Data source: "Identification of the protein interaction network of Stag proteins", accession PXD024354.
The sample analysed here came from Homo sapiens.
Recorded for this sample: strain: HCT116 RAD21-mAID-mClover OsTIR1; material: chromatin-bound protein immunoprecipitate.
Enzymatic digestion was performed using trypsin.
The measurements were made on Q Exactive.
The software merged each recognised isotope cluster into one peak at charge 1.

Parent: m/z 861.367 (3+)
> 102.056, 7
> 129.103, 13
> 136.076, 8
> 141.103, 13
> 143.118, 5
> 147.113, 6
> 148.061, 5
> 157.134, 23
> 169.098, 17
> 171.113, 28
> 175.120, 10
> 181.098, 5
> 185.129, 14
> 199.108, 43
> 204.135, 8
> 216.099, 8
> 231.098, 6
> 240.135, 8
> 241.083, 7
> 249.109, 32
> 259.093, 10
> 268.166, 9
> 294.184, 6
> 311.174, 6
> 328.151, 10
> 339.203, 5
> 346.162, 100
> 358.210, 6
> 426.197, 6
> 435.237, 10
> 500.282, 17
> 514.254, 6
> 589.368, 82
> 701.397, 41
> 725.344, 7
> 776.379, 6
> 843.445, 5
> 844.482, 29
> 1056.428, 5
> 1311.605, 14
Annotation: 147.113 is y1; 204.135 is y2; 500.282 is y5; 1056.428 is y18²⁺; 185.129 is b2; 129.103 is y1-H2O; 157.134 is a2; 102.056 is immonium E
Match: ALSQAAVEEEEEEEEEEEPAQGK plus a sodium ion in place of a proton (+21.982 Da), site not determined
How sure: tentative, 40%
Other candidates: another sequence or form [tentative, 60%]